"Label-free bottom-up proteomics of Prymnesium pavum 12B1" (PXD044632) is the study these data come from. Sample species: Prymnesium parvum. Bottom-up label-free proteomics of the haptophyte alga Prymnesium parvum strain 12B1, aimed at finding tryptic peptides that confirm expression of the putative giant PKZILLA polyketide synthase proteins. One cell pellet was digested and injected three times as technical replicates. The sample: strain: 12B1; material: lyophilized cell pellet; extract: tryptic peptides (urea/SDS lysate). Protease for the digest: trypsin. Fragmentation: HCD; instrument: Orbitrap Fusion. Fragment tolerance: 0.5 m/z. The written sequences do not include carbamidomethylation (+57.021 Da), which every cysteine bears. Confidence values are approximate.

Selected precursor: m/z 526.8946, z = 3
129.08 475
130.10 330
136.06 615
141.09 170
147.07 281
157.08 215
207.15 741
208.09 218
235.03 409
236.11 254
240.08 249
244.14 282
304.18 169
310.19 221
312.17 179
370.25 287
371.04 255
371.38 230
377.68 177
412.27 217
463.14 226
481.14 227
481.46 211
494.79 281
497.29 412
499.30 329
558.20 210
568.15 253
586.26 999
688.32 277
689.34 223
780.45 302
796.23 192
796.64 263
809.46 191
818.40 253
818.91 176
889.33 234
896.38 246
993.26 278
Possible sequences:
* RPSASSPCECHYK, probability 99%
Molecular formula: C64H99N21O22S2 | Precursor mass error: -6.0 ppm | Matched intensity: 38% | Species: Prymnesium parvum | Observed mass: 1577.662 Da | Order not shown by the fragments: R1-A4, C8-E9, C10-H11
Ions assigned: 147.07 is y1, 310.19 is y2, 304.18 is y4^2+, 896.38 is y6, 993.26 is y7, 497.29 is y7^2+, 412.27 is b4, 499.30 is b5, 586.26 is b6, 481.14 is b5-H2O, 129.08 is a1 or y1-H2O, 136.06 is immonium Y